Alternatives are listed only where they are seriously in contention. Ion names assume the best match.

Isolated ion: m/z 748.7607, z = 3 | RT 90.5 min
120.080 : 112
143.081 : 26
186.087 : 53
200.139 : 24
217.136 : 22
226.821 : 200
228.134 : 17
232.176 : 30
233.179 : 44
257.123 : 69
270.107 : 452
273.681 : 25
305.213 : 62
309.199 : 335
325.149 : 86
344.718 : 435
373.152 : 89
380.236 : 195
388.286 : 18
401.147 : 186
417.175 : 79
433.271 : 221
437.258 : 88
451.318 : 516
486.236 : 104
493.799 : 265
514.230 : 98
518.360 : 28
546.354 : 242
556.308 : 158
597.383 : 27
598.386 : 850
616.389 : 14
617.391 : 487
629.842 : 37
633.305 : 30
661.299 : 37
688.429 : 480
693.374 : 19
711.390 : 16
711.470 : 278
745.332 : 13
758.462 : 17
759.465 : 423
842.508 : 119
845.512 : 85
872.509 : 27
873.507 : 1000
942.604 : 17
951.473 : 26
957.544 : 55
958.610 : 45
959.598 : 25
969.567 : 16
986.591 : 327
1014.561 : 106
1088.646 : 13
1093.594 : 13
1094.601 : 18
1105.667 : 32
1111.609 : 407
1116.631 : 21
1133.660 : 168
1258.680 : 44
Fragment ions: 451.318 [y1 +K[TMTpro]] | 598.386 [y2 +F] | 711.470 [y3 +L] | 842.508 [y4 +M] | 957.544 [y5 +D] | 1014.561 [y6 +G] | 1111.609 [y7 +P] | 556.308 [y7++] | 1258.680 [y8 +F] | 629.842 [y8++] | 433.271 [b1 +[TMTpro]-Q] | 546.354 [b2 +L] | 617.391 [b3 +A] | 688.429 [b4 +A] | 759.465 [b5 +A] | 873.507 [b6 +N] | 986.591 [b7 +I] | 1133.660 [b8 +F] | 1093.594 [y7-H2O] | 969.567 [b7-NH3] | 1116.631 [b8-NH3] | 518.360 [a2] | 845.512 [a6] | 1105.667 [a8] | 143.081 [internal-AA] | 186.087 [internal-AN] | 200.139 [internal-NI-CO] | 228.134 [internal-NI] | 257.123 [internal-AAN] | 270.107 [internal-PGD] | 401.147 [internal-PGDM] | 417.175 [internal-FPGD] | 514.230 [internal-PGDML] | 661.299 [internal-PGDMLF] | 120.080 [Imm-F] | 305.213 [whole tag] | 1094.601 [y7-H2O iso1]
Ranking: {"[TMTpro]-QLAAANIFPGDMLFK[TMTpro]": 0.99}
Modified residues: a TMTpro tag on the N-terminus and a TMTpro tag on K15
Molecular formula: C92[13C]14H168N20[15N]4O26S
Calculated mass: 2243.2633 Da
Explained intensity: 77%
Bond coverage: 14 of 14
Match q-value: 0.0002
Neutral mass: 2243.260 Da
Residues whose order the peaks leave open: none

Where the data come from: The sample was digested using trypsin. Which instrument? Orbitrap Fusion Lumos.